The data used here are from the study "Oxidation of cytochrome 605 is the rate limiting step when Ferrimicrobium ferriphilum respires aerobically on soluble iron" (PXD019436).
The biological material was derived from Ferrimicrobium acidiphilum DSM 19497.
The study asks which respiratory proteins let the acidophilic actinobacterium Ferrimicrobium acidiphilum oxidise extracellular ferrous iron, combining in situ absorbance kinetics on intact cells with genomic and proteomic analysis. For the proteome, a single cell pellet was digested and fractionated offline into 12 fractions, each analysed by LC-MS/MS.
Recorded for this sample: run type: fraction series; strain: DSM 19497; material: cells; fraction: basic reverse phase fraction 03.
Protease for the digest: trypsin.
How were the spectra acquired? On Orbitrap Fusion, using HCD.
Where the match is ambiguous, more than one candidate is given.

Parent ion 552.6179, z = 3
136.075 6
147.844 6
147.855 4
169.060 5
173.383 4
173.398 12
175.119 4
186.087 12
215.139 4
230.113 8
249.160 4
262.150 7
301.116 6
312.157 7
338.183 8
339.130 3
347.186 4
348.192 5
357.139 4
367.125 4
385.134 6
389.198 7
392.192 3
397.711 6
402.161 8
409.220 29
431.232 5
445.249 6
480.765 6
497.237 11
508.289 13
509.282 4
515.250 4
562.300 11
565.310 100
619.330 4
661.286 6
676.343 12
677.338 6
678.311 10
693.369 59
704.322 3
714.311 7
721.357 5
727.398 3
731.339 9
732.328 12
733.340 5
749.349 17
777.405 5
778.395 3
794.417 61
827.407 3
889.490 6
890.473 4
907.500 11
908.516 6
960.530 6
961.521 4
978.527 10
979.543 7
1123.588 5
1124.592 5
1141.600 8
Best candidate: ANDTIYALTQGVFSR (prob. 0.99)
Molecular formula: C73H114N20O24
Cleavages seen: 13 of 14
Protein match: L-glutamate gamma-semialdehyde dehydrogenase (rocA2, A0A0D8FUP3)
Fragment matches: 565.310 [y5], 794.417 [y7], 693.369 [y6], 409.220 [y3], 749.349 [b7], 508.289 [y4], 186.087 [b2], 676.343 [y6-NH3], 732.328 [b7-NH3], 562.300 [y10-H2O²⁺], 497.237 [b5-H2O], 907.500 [y8], 978.527 [y9], 678.311 [b6], 731.339 [b7-H2O], 1141.600 [y10], 230.113 [int TQ], 402.161 [b4], 338.183 [y6-H2O²⁺], 262.150 [y2], 389.198 [y7-NH3²⁺], 889.490 [y8-H2O], 960.530 [y9-H2O], 661.286 [b6-NH3], 480.765 [y9-H2O²⁺], 397.711 [y7²⁺], 301.116 [b3], 445.249 [y8-H2O²⁺], 385.134 [b4-NH3], 136.075 [Imm-Y], 348.192 [int IYA], 1124.592 [y10-H2O isotope], 1123.588 [y10-H2O], 169.060 [b2-NH3], 721.357 [a7], 215.139 [int TI], 347.186 [y6²⁺], 515.250 [b5], 890.473 [y8-NH3], 619.330 [y11-NH3²⁺], 961.521 [y9-NH3], 175.119 [y1], 392.192 [y3-NH3]